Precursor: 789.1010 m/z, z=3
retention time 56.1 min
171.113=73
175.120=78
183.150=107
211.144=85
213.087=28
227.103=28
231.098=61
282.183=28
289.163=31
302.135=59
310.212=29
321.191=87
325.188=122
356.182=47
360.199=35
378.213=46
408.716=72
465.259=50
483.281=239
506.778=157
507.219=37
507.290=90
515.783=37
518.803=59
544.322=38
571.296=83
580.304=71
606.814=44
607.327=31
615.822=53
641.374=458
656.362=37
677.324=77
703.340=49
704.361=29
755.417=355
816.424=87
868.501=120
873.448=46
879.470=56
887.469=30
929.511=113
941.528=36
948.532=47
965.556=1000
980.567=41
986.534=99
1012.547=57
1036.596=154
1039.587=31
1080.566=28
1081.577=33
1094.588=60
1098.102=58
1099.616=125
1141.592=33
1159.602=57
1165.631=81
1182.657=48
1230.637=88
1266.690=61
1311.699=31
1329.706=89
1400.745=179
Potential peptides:
1. VAPEEHPILLTEAPLNPK(+56.03)ANR, highly likely, 90%
Mods: propionylation on K18
Calculated mass: 2364.2801 Da
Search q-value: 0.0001
Precursor neutral mass: 2364.281 Da
Explained peaks:
* 175.12 = y1
* 289.16 = y2
* 360.20 = y3
* 544.32 = y4
* 641.37 = y5
* 321.19 = y5^2
* 755.42 = y6
* 378.21 = y6^2
* 868.50 = y7
* 965.56 = y8
* 483.28 = y8^2
* 1036.60 = y9
* 518.80 = y9^2
* 1165.63 = y10
* 1266.69 = y11
* 1098.10 = y19^2
* 171.11 = b2
* 873.45 = b8
* 986.53 = b9
* 1099.62 = b10
* 1329.71 = b12
* 1400.75 = b13
* 948.53 = y8-NH3
* 1182.66 = b11-H2O
* 1311.70 = b12-H2O
* 183.15 = int. PI-CO
* 211.14 = int. PI
* 213.09 = int. TE-H2O
* 227.10 = int. PE
* 231.10 = int. TE
* 282.18 = int. PK(+56.03)
* 302.14 = int. TEA
* 325.19 = int. PLN
* 703.34 = int. PEEHPI

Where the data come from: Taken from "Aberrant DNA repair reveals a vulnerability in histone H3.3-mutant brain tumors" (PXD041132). Taxon: Homo sapiens. Sample conditions: strain: U2OS; material: cells (histone gel bands from total extract). The protein sample was treated with trypsin for digestion. For these measurements the instrument was Q Exactive HF and fragmentation was done by HCD.